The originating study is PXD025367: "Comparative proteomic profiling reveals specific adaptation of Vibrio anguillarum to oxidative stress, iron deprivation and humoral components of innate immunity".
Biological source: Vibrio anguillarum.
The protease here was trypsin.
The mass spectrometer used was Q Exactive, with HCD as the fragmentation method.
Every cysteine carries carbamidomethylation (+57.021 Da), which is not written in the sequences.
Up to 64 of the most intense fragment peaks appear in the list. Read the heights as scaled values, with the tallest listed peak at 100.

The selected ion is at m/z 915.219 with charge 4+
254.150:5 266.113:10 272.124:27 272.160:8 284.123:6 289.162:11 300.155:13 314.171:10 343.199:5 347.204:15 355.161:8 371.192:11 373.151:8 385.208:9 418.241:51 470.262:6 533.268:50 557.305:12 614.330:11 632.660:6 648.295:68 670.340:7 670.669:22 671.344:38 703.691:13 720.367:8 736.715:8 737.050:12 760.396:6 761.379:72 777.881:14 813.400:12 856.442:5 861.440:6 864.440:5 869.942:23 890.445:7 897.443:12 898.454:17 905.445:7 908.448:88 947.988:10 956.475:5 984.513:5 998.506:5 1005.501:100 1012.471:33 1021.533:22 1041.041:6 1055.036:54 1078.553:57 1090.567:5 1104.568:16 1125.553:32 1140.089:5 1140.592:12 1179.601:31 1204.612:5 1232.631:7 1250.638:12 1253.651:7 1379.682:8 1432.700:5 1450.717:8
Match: VTAERNPEDLKWDAIGVDVVAEATGLFLDDATAR
Match confidence: secure, 99%
Next best: n/a
Mods: none | Theoretical neutral mass: 3656.8322 Da | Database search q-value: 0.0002 | Measured neutral mass: 3656.847 Da | Residues the ladder does not order: V1-A3, E4-R5, P7-E8, T32-R34
Interpreted peaks: y3 347.204; y4 418.241; y5 533.268; y6 648.295; y7 761.379; y8 908.448; y9 1021.533; y10 1078.553; y11 1179.601; y12 1250.638; y13 1379.682; y14 1450.717; b3 272.160; b5 557.305; b6 671.344; b8 897.443; b9 1012.471; b10 1125.553; b11 1253.651; b12++ 720.367; b13++ 777.881; b14++ 813.400; b15++ 869.942; b16++ 898.454; b17++ 947.988; b18++ 1005.501; b18+++ 670.669; b19++ 1055.036; b19+++ 703.691; b20++ 1104.568; b20+++ 736.715; b21++ 1140.089; b21+++ 760.396; b22++ 1204.612; y8-H2O 890.445; y12-H2O 1232.631; y14-H2O 1432.700; b3-H2O 254.150; internal-GVD 272.124; internal-DAI 300.155; internal-VDV 314.171; internal-ATGL 343.199; internal-GVDV 371.192; internal-WDA 373.151; internal-IGVD 385.208; b20+++ iso1 737.050; b21++ iso1 1140.592